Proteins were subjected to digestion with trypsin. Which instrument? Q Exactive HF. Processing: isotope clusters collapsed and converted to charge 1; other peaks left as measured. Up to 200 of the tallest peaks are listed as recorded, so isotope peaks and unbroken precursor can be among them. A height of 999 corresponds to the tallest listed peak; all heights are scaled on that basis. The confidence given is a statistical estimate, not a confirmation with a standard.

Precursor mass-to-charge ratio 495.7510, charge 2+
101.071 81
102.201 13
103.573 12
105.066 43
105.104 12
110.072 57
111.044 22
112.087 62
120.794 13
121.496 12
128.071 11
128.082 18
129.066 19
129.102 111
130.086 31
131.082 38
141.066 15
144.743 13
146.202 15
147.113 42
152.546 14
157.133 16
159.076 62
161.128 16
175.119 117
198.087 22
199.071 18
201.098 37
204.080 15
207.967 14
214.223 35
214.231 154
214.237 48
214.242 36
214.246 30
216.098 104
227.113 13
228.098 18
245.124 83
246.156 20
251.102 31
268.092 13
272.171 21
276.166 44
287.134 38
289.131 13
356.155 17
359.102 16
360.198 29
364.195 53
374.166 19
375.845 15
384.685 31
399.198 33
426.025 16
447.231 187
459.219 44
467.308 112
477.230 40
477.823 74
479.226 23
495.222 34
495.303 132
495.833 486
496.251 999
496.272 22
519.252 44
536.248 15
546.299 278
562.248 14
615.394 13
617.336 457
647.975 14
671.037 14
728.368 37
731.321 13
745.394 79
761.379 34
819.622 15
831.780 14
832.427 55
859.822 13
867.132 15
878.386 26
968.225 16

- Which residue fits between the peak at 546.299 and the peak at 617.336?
  Delta = 71.037; match: alanine (A) (residue mass 71.037).

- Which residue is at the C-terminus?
  R, arginine.

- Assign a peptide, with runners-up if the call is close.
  {"ASSQAVSNAR": "high, 99%"}

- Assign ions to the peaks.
  Q immonium: 101.07
R-17 immonium: 112.09
a2: 131.08
b2-18: 141.07
b2: 159.08
y1: 175.12
int(SQ-18): 198.09
int(SQ): 216.10
b3-18: 228.10
y2: 246.16
int(SQA): 287.13
b4-18: 356.16
y3: 360.20
y7-18(2+): 364.20
b4: 374.17
y4: 447.23
y5: 546.30
y6: 617.34
y7-17: 728.37
y7: 745.39
y8: 832.43

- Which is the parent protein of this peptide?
  Glyoxalase domain-containing protein 4 (GLOD4, Q9HC38), residues 107 to 116.

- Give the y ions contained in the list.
  y1, y2, y3, y4, y5, y6, y7 and y8.

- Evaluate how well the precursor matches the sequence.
  Calculated m/z 495.7518 implies an error of -1.6 ppm.